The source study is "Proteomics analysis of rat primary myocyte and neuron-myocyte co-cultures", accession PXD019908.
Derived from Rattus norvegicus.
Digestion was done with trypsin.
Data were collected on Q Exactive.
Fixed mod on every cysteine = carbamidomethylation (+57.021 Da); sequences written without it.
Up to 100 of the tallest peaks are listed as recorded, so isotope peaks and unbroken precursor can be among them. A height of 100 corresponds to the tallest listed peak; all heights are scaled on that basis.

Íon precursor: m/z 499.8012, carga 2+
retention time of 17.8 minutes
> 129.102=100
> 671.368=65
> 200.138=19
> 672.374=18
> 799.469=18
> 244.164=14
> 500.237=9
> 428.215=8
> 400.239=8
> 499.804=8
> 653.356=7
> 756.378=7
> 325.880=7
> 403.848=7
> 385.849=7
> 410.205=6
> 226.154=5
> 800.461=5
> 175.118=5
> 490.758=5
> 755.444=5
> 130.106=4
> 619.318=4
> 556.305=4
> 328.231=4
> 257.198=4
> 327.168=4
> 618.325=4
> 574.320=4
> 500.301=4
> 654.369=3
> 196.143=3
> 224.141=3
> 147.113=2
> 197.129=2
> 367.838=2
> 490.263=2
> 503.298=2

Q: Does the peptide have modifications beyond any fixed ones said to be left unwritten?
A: No modifications to list.

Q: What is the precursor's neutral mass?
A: Evaluating 2 × (m/z − 1.00728) gives 997.588 Da.

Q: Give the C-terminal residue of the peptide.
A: Lysine, written K.

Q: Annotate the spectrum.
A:
147.11: y1
244.16: y2
574.32: y6
671.37: y7
799.47: y8
400.24: y8++
200.14: b2
328.23: b3
755.44: b8
129.10: y1-H2O
226.15: y2-H2O
556.31: y6-H2O
653.36: y7-H2O
499.80: precursor++
257.20: internal-KK
327.17: internal-PTGA
428.22: internal-PTGAT
130.11: y1-H2O M+1
500.30: precursor++ M+1
672.37: y7 M+1

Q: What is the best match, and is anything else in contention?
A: AKKPTGATPK [0.99]

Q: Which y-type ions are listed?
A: y1, y2, y6, y7 and y8.

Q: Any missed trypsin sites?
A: The chain stayed uncut after K2, which makes 1.